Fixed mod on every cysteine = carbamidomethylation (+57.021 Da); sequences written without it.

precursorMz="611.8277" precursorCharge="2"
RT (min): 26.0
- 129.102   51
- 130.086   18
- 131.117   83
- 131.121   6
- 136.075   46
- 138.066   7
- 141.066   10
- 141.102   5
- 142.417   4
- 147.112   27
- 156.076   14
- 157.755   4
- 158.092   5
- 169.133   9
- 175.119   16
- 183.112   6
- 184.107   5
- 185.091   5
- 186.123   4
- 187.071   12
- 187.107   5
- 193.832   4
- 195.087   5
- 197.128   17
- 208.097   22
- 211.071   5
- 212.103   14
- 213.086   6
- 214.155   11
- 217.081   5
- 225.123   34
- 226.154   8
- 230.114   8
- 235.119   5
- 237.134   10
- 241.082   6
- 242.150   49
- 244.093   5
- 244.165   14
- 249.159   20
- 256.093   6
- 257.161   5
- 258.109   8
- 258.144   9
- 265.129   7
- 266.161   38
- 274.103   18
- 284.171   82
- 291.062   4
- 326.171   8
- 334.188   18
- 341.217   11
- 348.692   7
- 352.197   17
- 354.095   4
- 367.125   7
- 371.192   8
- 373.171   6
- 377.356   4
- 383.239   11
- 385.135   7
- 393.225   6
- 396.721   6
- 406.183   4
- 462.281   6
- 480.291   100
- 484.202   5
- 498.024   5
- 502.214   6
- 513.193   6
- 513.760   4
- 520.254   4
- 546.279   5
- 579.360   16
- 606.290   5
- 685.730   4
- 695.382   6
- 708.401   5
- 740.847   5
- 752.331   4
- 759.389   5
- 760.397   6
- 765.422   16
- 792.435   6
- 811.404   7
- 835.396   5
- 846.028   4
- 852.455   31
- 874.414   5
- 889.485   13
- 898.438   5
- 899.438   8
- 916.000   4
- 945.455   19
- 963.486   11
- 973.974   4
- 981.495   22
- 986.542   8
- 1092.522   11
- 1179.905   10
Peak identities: {"129.102": "y1-H2O", "130.086": "y1-NH3", "147.112": "y1", "214.155": "a2", "225.123": "b2-NH3", "242.150": "b2", "256.093": "int ESG-H2O", "266.161": "y2-H2O", "274.103": "int ESG", "284.171": "y2", "326.171": "int EVP", "334.188": "int PVH", "371.192": "b3", "373.171": "int SGEV", "383.239": "y3", "462.281": "y4-H2O", "480.291": "y4", "546.279": "y10-H2O++", "579.360": "y5", "708.401": "y6", "765.422": "y7", "852.455": "y8", "963.486": "y9-H2O", "981.495": "y9", "1092.522": "y10-NH3"}
Best hit: LQESGEVPVHK
Probability correct: 99%
Modified residues: none | Calculated monoisotopic mass: 1221.6354 Da | Precursor error: +4.5 ppm | Intensity explained: 47% | Backbone bonds with an ion: 9 of 10 | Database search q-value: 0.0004 | Protein: Protein lin-7 homolog A (LIN7A, O14910) | Position in protein: 39-49 | Species: Homo sapiens

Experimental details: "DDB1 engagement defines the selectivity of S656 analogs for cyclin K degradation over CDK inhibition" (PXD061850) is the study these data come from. The analysed material came from Homo sapiens. Recorded for this sample: strain: OCI-AML5; material: cells. Cleaved with trypsin. MS instrument: Q Exactive HF | fragmentation: HCD.